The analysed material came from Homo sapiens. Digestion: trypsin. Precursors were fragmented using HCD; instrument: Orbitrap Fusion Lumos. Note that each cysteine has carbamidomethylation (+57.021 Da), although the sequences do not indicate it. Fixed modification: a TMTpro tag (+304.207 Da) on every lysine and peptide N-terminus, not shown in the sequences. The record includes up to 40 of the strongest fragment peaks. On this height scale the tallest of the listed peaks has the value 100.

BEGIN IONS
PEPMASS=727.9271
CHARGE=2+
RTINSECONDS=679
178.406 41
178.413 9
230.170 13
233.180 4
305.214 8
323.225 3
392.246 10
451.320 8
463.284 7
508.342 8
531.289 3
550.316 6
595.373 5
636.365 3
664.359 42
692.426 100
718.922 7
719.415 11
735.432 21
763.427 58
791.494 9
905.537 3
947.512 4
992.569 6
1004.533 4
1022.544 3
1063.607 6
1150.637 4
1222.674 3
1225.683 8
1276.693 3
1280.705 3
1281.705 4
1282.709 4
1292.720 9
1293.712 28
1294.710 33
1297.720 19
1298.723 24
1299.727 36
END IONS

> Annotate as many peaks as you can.
mz,ion
451.32,y1
508.34,y2
595.37,y3
692.43,y4
791.49,y5
905.54,y6
992.57,y7
1063.61,y8
392.25,b1
463.28,b2
550.32,b3
664.36,b4
763.43,b5
947.51,b7
1004.53,b8
636.37,a4
735.43,a5
718.92,precursor-H2O 2+
719.42,precursor-NH3 2+
305.21,whole tag

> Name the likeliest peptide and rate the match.
- SASNVPSGK - 99%

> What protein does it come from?
REST corepressor 3 (RCOR3, Q9P2K3), residues 366 to 374.

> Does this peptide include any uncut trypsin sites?
There are none.